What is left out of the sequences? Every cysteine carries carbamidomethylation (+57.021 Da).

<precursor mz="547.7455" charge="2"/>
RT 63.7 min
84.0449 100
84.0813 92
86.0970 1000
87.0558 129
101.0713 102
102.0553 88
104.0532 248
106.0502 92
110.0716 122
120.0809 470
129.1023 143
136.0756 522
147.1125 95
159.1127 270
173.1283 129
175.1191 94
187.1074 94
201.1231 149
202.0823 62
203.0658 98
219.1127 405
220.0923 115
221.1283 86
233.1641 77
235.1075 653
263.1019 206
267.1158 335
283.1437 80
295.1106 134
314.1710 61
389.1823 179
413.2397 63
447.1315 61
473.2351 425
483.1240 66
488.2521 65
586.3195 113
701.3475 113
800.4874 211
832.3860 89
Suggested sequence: DFMDIPNDK
Certainty: near certain
Modified residues: none; Mass error: +1.3 ppm; Share of listed intensity explained: 49%; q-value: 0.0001; Observed mass: 1093.476 Da
Fragment ions: 84.0813 imm K-NH3 | 86.0970 imm L/I | 87.0558 imm N | 104.0532 imm M | 120.0809 imm F | 129.1023 y1-H2O | 147.1125 y1 | 235.1075 a2 | 263.1019 b2 | 473.2351 y4 | 586.3195 y5 | 701.3475 y6 | 832.3860 y7

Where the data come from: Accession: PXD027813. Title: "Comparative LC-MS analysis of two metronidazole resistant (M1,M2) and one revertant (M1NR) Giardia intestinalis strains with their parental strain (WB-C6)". The analysed material came from Giardia lamblia ATCC 50803. Experimental condition: material: trophozoite cells; medium: TYI-S-33; strain: WB-C6; genotype: parental, metronidazole sensitive. The proteins had been digested by trypsin. These are HCD spectra acquired on Q Exactive Plus.